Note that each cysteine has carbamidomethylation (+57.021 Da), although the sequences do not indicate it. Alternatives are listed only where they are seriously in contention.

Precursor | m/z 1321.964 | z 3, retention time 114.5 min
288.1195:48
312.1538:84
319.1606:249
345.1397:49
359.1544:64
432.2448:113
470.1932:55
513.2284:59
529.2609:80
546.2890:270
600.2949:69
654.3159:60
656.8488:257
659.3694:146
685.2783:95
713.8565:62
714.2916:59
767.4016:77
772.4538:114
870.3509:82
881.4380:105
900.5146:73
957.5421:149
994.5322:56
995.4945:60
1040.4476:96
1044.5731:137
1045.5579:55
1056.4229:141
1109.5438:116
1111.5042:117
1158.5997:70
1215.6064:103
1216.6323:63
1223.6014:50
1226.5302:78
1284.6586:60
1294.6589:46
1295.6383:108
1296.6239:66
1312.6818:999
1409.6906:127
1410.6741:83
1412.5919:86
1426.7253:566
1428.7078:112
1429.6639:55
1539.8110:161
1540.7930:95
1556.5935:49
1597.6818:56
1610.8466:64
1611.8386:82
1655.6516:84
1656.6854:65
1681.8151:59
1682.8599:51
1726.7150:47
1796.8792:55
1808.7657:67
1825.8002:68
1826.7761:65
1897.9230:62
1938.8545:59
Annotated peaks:
* 319.1606 = y3 +DGK
* 432.2448 = y4 +I
* 546.2890 = y5 +N
* 659.3694 = y6 +L
* 772.4538 = y7 +L
* 900.5146 = y9 +GA
* 957.5421 = y10 +G
* 1044.5731 = y11 +S
* 1158.5997 = y12 +N
* 1312.6818 = y14 +PG
* 656.8488 = y14++
* 1426.7253 = y15 +N
* 713.8565 = y15++
* 1539.8110 = y16 +I
* 1610.8466 = y17 +A
* 1796.8792 = y19 +DA
* 1040.4476 = b11
* 1111.5042 = b12 +A
* 1226.5302 = b13 +D
* 1412.5919 = b14 +W
* 1597.6818 = b16 +NA
* 1726.7150 = b17 +E
* 1825.8002 = b18 +V
* 1938.8545 = b19 +L
* 529.2609 = y5-NH3
* 1294.6589 = y14-H2O
* 1295.6383 = y14-NH3
* 1409.6906 = y15-NH3
* 1808.7657 = b18-NH3
* 288.1195 = int. TDA
* 312.1538 = int. PVD
* 345.1397 = int. QTD
* 359.1544 = int. TDAA
* 513.2284 = int. PVDSN
* 1611.8386 = y17 13C
Leading candidate: AVPVDSNGDGQADWNAEVLQTDAAINPGNSGGALLNIDGK, 0.99
Modified residues: none
Elemental formula: C167H263N49O63
Calculated mass: 3962.8882 Da
Share of listed intensity explained: 69%
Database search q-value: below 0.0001
Protein: Membrane serine protease Do (BATR1942_18270, A0ABN3ZEK9)
Residues: 212-251
Species: Bacillus atrophaeus
Measured neutral mass: 3962.870 Da

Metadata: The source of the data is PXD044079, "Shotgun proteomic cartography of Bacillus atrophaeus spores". Sample: Bacillus atrophaeus ATCC 9372. Recorded for this sample: strain: ATCC 9372; material: spores; extract: SDS-PAGE single band, trypsin digest. Protease used: trypsin. These spectra were measured on Q Exactive HF.